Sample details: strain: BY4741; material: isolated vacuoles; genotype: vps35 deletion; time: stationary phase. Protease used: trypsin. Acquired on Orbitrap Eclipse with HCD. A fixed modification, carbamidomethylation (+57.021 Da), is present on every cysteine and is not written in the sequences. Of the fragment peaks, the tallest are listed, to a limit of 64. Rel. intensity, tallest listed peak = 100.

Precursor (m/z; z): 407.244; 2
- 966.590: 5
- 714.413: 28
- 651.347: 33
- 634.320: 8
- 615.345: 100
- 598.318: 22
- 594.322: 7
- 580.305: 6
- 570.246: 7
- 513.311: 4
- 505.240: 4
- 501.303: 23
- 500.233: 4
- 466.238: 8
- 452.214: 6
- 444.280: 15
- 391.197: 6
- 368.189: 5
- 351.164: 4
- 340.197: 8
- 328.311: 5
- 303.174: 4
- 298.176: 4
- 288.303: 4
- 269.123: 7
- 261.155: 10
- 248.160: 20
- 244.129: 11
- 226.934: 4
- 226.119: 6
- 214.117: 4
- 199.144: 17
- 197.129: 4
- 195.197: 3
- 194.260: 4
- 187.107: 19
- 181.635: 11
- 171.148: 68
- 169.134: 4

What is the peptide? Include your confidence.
{"VVNGPVTK": "secure, 99%"}

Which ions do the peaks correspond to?
248.16 is y2 +TK; 444.28 is y4 +PV; 501.30 is y5 +G; 615.35 is y6 +N; 714.41 is y7 +V; 199.14 is b2 +VV; 598.32 is y6-NH3; 171.15 is a2; 169.13 is int(PV-CO); 197.13 is int(PV); 214.12 is int(VN); 269.12 is int(NGP); 298.18 is int(PVT); 368.19 is int(VNGP)

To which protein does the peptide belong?
DASH complex subunit DAM1 (DAM1, P53267), residues 300 to 307.

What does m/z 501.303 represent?
At m/z 501.303: y5, corresponding to the last 5 residues (GPVTK), charge 1+.

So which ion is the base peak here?
m/z: 615.345 | Ion: y6 | Description: the last 6 residues (NGPVTK), charge 1+

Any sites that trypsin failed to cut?
No.